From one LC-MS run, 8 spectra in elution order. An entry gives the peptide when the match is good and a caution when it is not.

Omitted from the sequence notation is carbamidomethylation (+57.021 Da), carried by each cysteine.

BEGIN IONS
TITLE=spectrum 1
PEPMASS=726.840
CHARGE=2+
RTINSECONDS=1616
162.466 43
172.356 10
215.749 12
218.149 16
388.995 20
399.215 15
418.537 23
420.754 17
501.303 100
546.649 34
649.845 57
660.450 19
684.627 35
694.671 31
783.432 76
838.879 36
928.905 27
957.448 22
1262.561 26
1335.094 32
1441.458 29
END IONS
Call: LGSSTGS[Phospho]PGQPSVAK (30%); alternatively LGSS[Phospho]TGSPGQPSVAK (15%); alternatively LGSST[Phospho]GSPGQPSVAK (10%); alternatively LGS[Phospho]STGSPGQPSVAK (5%)
Ions assigned, taking the likeliest candidate:
  501.30 y5
  783.43 y8
  218.15 y2

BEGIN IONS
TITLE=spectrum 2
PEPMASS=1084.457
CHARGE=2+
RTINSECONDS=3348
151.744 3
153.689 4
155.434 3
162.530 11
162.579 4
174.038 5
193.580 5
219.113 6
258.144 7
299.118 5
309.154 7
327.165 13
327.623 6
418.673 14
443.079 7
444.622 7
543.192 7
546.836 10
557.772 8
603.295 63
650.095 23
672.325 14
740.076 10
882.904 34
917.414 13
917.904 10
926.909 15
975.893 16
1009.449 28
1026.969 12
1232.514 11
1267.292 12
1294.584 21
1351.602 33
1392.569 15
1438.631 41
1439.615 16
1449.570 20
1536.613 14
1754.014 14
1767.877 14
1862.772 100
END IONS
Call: FASPTQSGPTSSSYS[Phospho]PTEEK (85%)
Elemental formula: C89H135N22O39P
Explained intensity: 61%
Stretches of unproven order: F1-A2, P4-Q6, P9-S15, P16-K20
Ions assigned:
  1862.77 y17
  603.30 y5
  1438.63 y14-H3PO4
  882.90 y17-H3PO4 2+
  1351.60 y13-H3PO4
  1009.45 y9-H3PO4
  1294.58 y12-H3PO4
  1449.57 y13
  1392.57 y12
  1536.61 y14
  672.33 y6-H3PO4
  327.17 int. PTQ
  258.14 y2-H2O
  309.15 int. PTQ-H2O
  219.11 b2

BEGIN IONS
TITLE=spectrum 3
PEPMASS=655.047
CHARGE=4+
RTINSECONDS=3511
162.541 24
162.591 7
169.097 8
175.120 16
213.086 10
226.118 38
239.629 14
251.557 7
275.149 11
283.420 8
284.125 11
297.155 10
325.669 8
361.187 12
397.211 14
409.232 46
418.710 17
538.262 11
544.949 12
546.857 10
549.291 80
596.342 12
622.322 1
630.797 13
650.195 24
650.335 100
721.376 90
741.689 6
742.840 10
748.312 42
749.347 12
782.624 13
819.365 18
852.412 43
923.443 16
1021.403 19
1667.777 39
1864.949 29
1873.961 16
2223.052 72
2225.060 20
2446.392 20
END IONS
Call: APQPGSPNYCKPDALAMATAS[Phospho]PHR (99%)
Elemental formula: C108H170N33O37PS2
Explained intensity: 71%
Stretches of unproven order: A1-P2, P4-S6, P7-N8, Y9-A16, M17-A18, T19-S21, P22-H23
Ions assigned:
  650.34 y6-H3PO4
  721.38 y7-H3PO4
  549.29 y5-H3PO4
  2223.05 y21-H3PO4
  409.23 y3
  852.41 y8-H3PO4
  748.31 y6
  1667.78 b16
  226.12 int. PQ
  923.44 y9-H3PO4
  175.12 y1
  397.21 int. PDAL
  239.63 y4-H3PO4 2+
  749.35 b8
  361.19 y7-H3PO4 2+
  538.26 b6
  275.15 y5-H3PO4 2+
  284.13 int. PDA
  213.09 int. PD
  297.16 b3
  325.67 y6-H3PO4 2+
  169.10 b2

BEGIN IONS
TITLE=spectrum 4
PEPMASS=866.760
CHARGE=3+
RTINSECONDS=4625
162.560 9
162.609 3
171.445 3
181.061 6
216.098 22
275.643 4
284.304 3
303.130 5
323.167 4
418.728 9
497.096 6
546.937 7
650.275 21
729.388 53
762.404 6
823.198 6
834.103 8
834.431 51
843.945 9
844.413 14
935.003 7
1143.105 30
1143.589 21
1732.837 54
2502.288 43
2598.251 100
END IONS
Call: SQSTEVS[Phospho]IKGLEVSTKDPSLQER (55%); alternatively SQSTEVSIKGLEVS[Phospho]TKDPSLQER (25%); alternatively SQSTEVSIKGLEVST[Phospho]KDPSLQER (5%)
Ions assigned, taking the likeliest candidate:
  2598.25 parent
  729.39 y6
  1143.11 y21-H3PO4 2+
  216.10 b2
  844.41 y7
  834.10 parent-H3PO4 3+
  935.00 y17-H3PO4 2+
  303.13 b3

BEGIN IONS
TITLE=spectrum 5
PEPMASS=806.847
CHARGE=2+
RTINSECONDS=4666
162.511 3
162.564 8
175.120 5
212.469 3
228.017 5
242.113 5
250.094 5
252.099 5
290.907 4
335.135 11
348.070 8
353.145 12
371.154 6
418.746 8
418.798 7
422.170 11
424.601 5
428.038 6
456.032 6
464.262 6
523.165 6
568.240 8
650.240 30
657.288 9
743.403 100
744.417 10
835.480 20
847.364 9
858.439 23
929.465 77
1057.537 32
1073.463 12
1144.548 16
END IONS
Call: [Acetyl]-S[Phospho]GTTSQADPIDATAR (40%); alternatively [Acetyl]-SGT[Phospho]TSQADPIDATAR (25%); alternatively [Acetyl]-SGTT[Phospho]SQADPIDATAR (25%)
Ions assigned, taking the likeliest candidate:
  743.40 y7
  929.47 y9
  1057.54 y10
  858.44 y8
  1144.55 y11
  657.29 b7-H3PO4
  371.15 b4-H3PO4
  175.12 y1

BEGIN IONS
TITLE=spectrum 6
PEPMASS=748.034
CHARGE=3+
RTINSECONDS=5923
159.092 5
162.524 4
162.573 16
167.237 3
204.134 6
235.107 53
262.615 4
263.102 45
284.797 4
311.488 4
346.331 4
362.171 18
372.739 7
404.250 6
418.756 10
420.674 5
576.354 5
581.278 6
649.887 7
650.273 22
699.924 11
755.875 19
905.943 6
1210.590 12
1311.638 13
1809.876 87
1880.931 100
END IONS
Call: DFVAGLEAQTYDDKVGETVGK (90%)
Elemental formula: C98H152N24O36
Explained intensity: 74%
Stretches of unproven order: D1-F2, G5-E7, A8-Q9, Y11-E17, T18-V19, G20-K21
Ions assigned:
  1880.93 y18
  1809.88 y17
  235.11 a2
  263.10 b2
  755.88 y14 2+
  362.17 b3
  1311.64 y12
  1210.59 y11
  204.13 y2
  404.25 y4

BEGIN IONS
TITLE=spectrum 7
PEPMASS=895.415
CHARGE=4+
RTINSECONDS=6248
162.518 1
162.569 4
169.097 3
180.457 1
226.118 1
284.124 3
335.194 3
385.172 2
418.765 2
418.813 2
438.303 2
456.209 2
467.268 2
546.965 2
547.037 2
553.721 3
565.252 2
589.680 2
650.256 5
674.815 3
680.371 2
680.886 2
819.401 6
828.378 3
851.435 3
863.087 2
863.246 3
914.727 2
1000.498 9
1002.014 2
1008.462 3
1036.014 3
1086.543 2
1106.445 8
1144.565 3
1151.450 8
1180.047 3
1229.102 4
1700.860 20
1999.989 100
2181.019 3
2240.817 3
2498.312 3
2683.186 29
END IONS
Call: IQRS[Phospho]PPS[Phospho]PTPADTAPAMPEDNRPSTWALVTSK (85%)
Elemental formula: C148H238N42O55P2S
Explained intensity: 60%
Stretches of unproven order: I1-S4, P5-D12, P15-M17, P18-D20, N21-V29, T30-K32
Ions assigned:
  1999.99 y18
  1700.86 y15
  1000.50 y18 2+
  1106.45 b9-H2O
  169.10 int. PA
  828.38 b7-H3PO4
  335.19 y3
  284.12 int. PAD
  1036.01 y19 2+
  553.72 b9-H2O 2+
  680.37 y12 2+
  385.17 int. TPAD
  467.27 b4-H3PO4
  1086.54 y20 2+
  456.21 int. PADTA
  565.25 b4

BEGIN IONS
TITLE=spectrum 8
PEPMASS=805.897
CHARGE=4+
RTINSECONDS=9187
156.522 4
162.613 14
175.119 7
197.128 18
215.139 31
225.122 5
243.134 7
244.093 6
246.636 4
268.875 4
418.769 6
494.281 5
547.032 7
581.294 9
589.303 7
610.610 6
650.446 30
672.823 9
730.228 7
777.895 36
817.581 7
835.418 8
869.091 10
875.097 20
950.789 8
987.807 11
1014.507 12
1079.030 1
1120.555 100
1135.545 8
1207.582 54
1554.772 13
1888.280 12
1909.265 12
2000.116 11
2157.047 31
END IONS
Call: ELENITNHIEDGTSLPLHSPWTFWLDR (90%)
Elemental formula: C146H214N38O45
Explained intensity: 62%
Stretches of unproven order: E1-L2, E3-H8, D11-L15, P16-L17, P20-F23, W24-D26
Ions assigned:
  1120.56 y8
  1207.58 y9
  777.90 y12 2+
  215.14 a2
  2157.05 y18
  1554.77 y12
  1014.51 y17 2+
  581.29 b5-H2O
  672.82 y10 2+
  1135.55 y19 2+
  175.12 y1
  589.30 y4
  243.13 b2
  244.09 int. EN
  225.12 b2-H2O
  1079.03 y18 2+

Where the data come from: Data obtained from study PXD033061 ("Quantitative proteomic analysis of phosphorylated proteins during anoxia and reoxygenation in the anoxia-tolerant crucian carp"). Biological source: Carassius carassius. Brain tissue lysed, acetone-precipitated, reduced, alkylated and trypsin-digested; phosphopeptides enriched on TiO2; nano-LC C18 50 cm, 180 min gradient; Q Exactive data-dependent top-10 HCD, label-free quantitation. Recorded for this sample: material: brain; extract: phosphopeptides (TiO2 enrichment). The proteins underwent trypsin digestion. The experiment used Q Exactive as its mass spectrometer.